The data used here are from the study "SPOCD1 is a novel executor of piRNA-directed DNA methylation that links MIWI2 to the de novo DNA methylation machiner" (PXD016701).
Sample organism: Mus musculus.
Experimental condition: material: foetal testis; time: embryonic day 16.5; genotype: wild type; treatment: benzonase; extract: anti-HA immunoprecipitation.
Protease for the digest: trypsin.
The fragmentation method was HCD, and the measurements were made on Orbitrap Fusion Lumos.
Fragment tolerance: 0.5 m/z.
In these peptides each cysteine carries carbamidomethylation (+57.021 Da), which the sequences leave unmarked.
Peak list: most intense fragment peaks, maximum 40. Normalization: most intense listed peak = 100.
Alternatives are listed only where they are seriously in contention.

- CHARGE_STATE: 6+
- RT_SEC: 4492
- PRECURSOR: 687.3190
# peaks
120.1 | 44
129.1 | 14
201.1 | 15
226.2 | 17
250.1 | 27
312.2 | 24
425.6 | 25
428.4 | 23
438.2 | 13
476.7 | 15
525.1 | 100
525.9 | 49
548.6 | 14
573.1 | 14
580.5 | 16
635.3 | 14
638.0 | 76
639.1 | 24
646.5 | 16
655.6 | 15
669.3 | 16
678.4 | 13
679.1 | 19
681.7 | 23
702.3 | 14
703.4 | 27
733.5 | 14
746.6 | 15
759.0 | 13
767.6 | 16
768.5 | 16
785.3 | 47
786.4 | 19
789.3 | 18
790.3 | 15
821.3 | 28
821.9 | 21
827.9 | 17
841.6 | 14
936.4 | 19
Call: GSGEKPASAPVDDTESLHSQGEEEFEMPQPPHGHVLHR
Confidence: 90%
Modified residues: none; Precursor mass error: -2.9 ppm; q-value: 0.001
Peak labels: immonium F at 120.1; y2 at 312.2; y7++ at 428.4; y11++ at 638.0; y12++ at 703.4; b9 at 785.3; b9 isotope at 786.4; y14++ at 841.6